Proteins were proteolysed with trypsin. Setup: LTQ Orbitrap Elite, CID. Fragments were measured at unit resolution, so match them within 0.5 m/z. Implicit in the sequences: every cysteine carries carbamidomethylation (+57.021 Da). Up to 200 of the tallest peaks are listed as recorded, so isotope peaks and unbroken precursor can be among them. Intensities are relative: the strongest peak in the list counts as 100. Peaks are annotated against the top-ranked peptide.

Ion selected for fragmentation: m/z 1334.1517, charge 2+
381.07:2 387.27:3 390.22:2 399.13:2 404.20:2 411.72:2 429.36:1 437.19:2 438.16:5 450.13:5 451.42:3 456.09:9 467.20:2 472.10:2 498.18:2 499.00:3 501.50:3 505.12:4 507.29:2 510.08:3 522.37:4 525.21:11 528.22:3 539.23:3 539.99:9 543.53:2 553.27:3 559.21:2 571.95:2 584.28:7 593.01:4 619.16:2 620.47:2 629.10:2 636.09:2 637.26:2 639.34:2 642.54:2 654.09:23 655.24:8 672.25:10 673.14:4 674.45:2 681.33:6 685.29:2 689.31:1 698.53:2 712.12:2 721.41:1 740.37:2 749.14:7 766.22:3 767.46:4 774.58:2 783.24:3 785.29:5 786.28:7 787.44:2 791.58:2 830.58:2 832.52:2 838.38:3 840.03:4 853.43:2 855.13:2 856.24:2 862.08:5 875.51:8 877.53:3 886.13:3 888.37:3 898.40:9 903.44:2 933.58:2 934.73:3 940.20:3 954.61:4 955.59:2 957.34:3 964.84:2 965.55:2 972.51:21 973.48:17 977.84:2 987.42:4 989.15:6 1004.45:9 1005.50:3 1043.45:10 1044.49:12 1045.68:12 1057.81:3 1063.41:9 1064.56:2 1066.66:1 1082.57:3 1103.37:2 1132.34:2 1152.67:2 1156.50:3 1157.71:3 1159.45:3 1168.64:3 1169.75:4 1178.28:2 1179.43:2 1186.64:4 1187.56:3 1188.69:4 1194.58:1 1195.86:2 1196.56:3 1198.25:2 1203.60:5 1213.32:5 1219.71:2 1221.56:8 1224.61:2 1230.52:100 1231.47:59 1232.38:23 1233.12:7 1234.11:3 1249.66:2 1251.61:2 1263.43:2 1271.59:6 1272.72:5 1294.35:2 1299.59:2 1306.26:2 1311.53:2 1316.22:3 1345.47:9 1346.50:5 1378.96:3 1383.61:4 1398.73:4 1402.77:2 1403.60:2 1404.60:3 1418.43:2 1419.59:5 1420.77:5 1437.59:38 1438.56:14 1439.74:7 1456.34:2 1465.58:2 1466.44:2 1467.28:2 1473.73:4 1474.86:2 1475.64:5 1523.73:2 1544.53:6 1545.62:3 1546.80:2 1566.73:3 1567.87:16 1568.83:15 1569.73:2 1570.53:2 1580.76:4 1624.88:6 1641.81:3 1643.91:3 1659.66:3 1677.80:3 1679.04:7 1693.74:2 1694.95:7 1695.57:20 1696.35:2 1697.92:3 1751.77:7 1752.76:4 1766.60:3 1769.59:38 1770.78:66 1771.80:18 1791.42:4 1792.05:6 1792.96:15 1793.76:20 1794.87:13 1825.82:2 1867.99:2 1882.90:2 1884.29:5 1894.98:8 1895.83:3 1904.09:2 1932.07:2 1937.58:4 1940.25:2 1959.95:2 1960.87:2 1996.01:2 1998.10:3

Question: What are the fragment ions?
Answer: 1004.45 = y8, 1230.52 = y10 +PE, 1345.47 = y11 +D, 1473.73 = y12 +K, 1769.59 = y15 +PQA, 1996.01 = y17 +LL, 1063.41 = y18++ +E, 1221.56 = y22++, 456.09 = b5, 672.25 = b7 +SE, 898.40 = b9 +LL, 1437.59 = b14, 987.42 = y8-NH3, 1751.77 = y15-H2O, 381.07 = b4-H2O, 438.16 = b5-H2O, 525.21 = b6-H2O, 654.09 = b7-H2O, 1419.59 = b14-H2O, 673.14 = b7 isotope, 1005.50 = y8 isotope, 1231.47 = y10 isotope, 1346.50 = y11 isotope, 1420.77 = b14-H2O isotope, 1438.56 = b14 isotope, 1474.86 = y12 isotope

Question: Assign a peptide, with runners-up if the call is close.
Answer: [Gln->pyro-Glu]-QDTAGSELLPQAKDPETTAQWIER - secure, 99%

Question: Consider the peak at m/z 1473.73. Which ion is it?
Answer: m/z 1473.73, ion y12, the last 12 residues (KDPETTAQWIER), charge 1+.

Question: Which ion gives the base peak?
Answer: The signal at m/z 1230.52 corresponds to y10, namely the last 10 residues (PETTAQWIER), charge 1+.